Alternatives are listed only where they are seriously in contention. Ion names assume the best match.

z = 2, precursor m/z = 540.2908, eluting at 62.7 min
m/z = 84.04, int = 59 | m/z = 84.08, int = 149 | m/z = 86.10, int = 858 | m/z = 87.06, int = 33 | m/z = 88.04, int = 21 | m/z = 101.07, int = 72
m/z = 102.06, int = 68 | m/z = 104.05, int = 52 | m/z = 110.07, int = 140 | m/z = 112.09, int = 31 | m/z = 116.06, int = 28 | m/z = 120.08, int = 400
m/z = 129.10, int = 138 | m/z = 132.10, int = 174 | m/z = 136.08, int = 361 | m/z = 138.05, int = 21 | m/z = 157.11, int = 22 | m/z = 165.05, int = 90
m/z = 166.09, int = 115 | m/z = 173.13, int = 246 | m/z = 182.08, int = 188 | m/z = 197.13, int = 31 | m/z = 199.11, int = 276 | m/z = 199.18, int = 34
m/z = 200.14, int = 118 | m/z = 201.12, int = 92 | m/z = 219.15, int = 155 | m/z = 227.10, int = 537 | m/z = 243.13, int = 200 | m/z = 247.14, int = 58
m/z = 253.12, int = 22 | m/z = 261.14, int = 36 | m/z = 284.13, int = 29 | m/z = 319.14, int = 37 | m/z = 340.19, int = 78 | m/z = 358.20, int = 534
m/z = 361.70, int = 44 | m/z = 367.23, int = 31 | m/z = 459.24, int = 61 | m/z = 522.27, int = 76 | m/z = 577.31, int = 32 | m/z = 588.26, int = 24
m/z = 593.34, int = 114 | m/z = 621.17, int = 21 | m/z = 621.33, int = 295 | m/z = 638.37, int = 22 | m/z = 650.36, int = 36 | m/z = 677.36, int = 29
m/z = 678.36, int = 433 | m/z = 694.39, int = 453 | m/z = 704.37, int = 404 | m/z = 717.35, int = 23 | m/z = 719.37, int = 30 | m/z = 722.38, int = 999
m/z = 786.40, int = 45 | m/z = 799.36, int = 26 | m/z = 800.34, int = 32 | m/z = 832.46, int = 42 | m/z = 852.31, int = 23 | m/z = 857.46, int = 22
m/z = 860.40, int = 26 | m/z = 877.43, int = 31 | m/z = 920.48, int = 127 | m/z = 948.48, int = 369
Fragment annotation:
722.38: b6
86.10: imm. L/I
227.10: internal-PE
358.20: y3
694.39: a6
704.37: b6-H2O
948.48: b8
136.08: imm. Y
621.33: b5
199.11: internal-TP
173.13: internal-TV-CO
243.13: y2-H2O
132.10: y1
920.48: a8
593.34: a5
201.12: internal-TV
340.19: y3-H2O
522.27: b4
102.06: imm. E
459.24: y4
84.04: imm. E-H2O
361.70: b6++
261.14: y2
112.09: imm. R-NH3
Plausible peptides:
#1 RYTTVTPEL (very strong)
Chemical formula: C48H78N12O16; Calculated mass: 1078.5659 Da; Mass error: +1.1 ppm; Intensity explained: 69%; Bond coverage: 5 of 8; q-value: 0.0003; Protein: Transmembrane protein 135 (TMEM135, Q86UB9); Organism: Homo sapiens; Precursor neutral mass: 1078.567 Da; Stretches of unproven order: R1-T4

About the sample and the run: Taxon: Homo sapiens. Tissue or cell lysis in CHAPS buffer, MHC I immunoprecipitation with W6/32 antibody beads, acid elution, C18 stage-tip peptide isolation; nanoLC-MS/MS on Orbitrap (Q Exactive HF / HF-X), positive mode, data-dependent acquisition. The peptides were not produced by a protease digestion step.